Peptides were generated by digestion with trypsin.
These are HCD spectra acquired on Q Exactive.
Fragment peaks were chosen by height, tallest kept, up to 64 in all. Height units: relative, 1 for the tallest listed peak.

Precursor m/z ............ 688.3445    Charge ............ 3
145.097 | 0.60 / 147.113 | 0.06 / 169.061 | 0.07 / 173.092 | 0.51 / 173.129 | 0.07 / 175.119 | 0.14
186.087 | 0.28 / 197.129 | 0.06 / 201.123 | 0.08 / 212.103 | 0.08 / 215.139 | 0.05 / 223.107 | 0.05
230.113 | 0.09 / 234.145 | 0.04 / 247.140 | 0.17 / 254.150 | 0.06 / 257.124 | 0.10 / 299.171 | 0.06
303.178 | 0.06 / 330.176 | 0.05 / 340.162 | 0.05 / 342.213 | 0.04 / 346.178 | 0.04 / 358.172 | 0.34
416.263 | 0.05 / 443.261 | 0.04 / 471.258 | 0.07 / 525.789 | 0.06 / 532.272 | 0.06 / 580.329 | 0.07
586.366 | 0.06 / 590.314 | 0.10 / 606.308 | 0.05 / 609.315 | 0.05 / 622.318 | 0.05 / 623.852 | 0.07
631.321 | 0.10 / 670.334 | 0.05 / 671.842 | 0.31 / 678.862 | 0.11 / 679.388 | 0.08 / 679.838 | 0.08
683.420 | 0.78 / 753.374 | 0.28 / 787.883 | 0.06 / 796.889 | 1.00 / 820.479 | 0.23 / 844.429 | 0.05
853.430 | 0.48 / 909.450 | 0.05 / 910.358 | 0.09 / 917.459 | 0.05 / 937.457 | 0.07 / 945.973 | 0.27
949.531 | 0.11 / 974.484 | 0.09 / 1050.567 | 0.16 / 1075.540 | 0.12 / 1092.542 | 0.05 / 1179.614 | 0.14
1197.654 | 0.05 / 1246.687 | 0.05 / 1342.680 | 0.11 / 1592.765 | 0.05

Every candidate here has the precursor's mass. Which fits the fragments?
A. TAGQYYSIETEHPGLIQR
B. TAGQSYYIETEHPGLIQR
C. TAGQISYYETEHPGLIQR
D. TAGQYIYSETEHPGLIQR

C
Count of matched b and y ions: 18 for A, 18 for B, 24 for C and 18 for D.

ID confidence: 99%
Fragment matches: a2 at 145.097, b2 at 173.092, int. IS-CO at 173.129, y1 at 175.119, int. GQ at 186.087, int. IS at 201.123, b3-H2O at 212.103, b3 at 230.113, int. AGQ at 257.124, int. GQI at 299.171, y2 at 303.178, a4 at 330.176, b4-H2O at 340.162, y6++ at 342.213, b4 at 358.172, y3 at 416.263, a5 at 443.261, b5 at 471.258, y9++ at 525.789, y5 at 586.366, y10++ at 590.314, y11++ at 671.842, y6 at 683.420, y12++ at 753.374, y13-H2O++ at 787.883, y13++ at 796.889, y7 at 820.479, y14-H2O++ at 844.429, y14++ at 853.430, y15++ at 917.459, y16-NH3++ at 937.457, y16++ at 945.973, y8 at 949.531, y9 at 1050.567, y10 at 1179.614, y11 at 1342.680, y13 at 1592.765